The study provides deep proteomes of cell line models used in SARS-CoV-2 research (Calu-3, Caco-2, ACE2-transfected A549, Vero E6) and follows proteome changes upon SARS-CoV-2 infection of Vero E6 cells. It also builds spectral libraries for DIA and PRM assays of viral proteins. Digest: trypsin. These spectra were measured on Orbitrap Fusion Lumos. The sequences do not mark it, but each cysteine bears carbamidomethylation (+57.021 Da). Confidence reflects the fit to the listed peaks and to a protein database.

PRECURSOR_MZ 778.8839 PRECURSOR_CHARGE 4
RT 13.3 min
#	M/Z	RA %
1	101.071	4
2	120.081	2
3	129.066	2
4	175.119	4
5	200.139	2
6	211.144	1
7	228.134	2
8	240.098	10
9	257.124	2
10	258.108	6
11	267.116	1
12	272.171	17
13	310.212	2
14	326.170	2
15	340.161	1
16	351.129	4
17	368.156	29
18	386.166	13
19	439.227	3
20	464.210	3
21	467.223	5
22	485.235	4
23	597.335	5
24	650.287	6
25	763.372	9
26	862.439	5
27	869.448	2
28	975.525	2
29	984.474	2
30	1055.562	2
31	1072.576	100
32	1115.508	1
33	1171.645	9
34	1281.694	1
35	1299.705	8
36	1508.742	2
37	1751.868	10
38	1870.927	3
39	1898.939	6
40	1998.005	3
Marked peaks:
y1 175.119
y2 272.171
y5 597.335
y8 869.448
y9 984.474
y10 1115.508
b15 1751.868
b16 1898.939
b17 1998.005
imm Q 101.071
imm F 120.081
Best candidate: DKPVQIRPWNLSDSDFVMDGSQPLDPR, good
Monoisotopic mass: 3111.5084 Da | Share of listed intensity explained: 19% | Bond coverage: 8 of 26 | Neutral mass: 3111.506 Da